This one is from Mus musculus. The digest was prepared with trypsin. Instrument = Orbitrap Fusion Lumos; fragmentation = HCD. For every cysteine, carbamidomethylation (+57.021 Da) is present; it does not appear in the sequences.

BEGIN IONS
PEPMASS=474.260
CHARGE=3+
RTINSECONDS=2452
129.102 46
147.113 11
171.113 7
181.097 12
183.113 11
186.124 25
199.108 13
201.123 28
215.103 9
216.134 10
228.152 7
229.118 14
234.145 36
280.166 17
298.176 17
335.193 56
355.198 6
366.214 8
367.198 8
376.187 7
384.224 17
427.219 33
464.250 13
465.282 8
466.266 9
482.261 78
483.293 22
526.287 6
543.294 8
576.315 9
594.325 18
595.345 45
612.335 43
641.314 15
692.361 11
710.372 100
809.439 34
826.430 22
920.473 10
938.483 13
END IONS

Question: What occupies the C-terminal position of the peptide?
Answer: The residue is lysine (K).

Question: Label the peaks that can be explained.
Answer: y1-H2O at 129.102, y1 at 147.113, y2-H2O at 216.134, y2 at 234.145, b3 at 355.198, internal FLD at 376.187, b4-H2O at 465.282, b4-NH3 at 466.266, b4 at 483.293, b10++ at 594.325, b5 at 612.335, y6-H2O at 692.361, y6 at 710.372, y7 at 809.439, y8-H2O at 920.473, y8 at 938.483

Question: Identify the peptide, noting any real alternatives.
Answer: KEPKEVTFLDSK - confident, 99%

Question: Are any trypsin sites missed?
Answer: Cleavage was missed after K1 and K4, for a total of 2.

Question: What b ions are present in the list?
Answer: b3, b4, b5 and b10.